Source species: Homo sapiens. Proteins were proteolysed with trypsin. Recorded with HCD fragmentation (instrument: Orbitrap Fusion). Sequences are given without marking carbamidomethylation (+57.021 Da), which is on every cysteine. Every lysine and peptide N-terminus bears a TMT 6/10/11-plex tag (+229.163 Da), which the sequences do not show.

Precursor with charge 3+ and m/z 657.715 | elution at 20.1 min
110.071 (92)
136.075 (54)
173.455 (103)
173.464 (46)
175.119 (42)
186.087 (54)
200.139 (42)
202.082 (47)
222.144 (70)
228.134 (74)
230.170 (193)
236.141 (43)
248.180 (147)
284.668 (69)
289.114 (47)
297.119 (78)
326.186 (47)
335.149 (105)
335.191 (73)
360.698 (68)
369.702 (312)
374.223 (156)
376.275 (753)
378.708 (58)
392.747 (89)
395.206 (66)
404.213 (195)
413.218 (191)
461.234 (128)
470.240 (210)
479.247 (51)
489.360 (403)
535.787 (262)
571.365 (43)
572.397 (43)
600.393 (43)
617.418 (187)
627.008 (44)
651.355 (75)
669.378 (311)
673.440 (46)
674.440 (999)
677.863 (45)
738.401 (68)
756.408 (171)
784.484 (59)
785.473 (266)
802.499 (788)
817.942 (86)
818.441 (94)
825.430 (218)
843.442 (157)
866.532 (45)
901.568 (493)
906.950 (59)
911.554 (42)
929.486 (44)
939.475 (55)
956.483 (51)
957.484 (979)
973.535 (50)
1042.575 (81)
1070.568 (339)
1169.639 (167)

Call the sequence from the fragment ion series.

Taking the precursor at m/z 657.715 with its charge of 3+, we get a neutral mass of 1970.123 Da.

The y ions, taken from the C-terminus, build up from water plus a proton (19.018):
y1 376.275: +357.257 = K(+229.16)
y2 489.360: +113.085 = L/I
y3 617.418: +128.058 = Q
y4 674.440: +57.022 = G
y5 802.499: +128.059 = Q
y6 901.568: +99.069 = V
Intact peptide (MH+) less the final y ion: 1069.56 = a stretch of undetermined residues

b-ion ladder, read starting at the N-terminus, from a single proton (1.007):
b2 374.223: +373.216 = maybe G + S, after taking off the terminal +229.16; order not shown
b? 669.378: +295.155 = a stretch of undetermined residues
b? 756.408: +87.030 = S
b? 843.442: +87.034 = S
b? 957.484: +114.042 = N
b? 1070.568: +113.084 = L/I
b? 1169.639: +99.071 = V

Result: [gap 373.216][gap 295.155]SSNLVQGQLK, incomplete where a mass is shown. Each L may be isoleucine.

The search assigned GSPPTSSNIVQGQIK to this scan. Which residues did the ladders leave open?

The gap of 373.216 is (+229.16)-GS, calculated 373.216.
The gap of 295.155 is PPT, calculated 295.153.
The whole peptide comes to 1970.120 Da, against 1970.123 measured.

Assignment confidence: very high
Peak identities: 376.28 (y(1)+), 489.36 (y(2)+), 617.42 (y(3)+), 674.44 (y(4)+), 802.50 (y(5)+), 901.57 (y(6)+), 374.22 (b(2)+), 669.38 (b(5)+), 756.41 (b(6)+), 843.44 (b(7)+), 957.48 (b(8)+), 1070.57 (b(9)+), 1169.64 (b(10)+), 600.39 (y(3)-NH3+), 785.47 (y(5)-NH3+), 738.40 (b(6)-H2O+), 825.43 (b(7)-H2O+), 939.48 (b(8)-H2O+), 929.49 (a(8)+), 1042.58 (a(9)+), 186.09 (int QG), 200.14 (int NI-CO), 202.08 (int SN), 228.13 (int NI), 289.11 (int SSN), 230.17 (intact tag)